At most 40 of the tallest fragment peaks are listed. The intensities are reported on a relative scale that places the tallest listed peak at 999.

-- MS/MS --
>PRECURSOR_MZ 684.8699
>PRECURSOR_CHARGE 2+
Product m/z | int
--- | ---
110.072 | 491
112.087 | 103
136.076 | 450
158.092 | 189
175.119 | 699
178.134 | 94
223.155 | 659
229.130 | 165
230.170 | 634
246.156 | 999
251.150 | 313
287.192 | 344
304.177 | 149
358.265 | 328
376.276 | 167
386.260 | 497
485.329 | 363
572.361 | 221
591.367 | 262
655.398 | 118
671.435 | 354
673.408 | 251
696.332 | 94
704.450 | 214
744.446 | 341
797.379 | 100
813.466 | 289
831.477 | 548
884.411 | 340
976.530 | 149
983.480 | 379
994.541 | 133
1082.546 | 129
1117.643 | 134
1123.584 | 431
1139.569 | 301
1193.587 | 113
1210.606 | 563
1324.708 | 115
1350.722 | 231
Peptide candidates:
1. (+229.16)-GVVSTASYEAR, probability 0.99
Elemental formula: C56[13C]4H98N15[15N]O20
Precursor mass error: +0.3 ppm
Bonds covered: 10 of 10
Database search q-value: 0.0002
From protein: DNA polymerase IV (dinB, P63991)
Protein positions: 41-51
Residues the ladder does not order: none
Interpreted peaks: 112.087: imm R-17, 136.076: imm Y, 158.092: y(1)-17, 175.119: y(1), 229.130: y(2)-17, 230.170: tag ion, 246.156: y(2), 287.192: b(1), 358.265: a(2), 386.260: b(2), 485.329: b(3), 572.361: b(4), 655.398: b(5)-18, 673.408: b(5), 696.332: y(6), 744.446: b(6), 797.379: y(7), 813.466: b(7)-18, 831.477: b(7), 884.411: y(8), 976.530: b(8)-18, 983.480: y(9), 994.541: b(8), 1082.546: y(10), 1123.584: b(9)

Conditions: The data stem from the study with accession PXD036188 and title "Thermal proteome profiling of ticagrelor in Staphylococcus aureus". Species sampled: Staphylococcus aureus. Sample conditions: tmt mix: ticagrelor doses and temperatures (2D thermal proteome profiling). Protein cleavage by trypsin. The measurements were made on Q Exactive.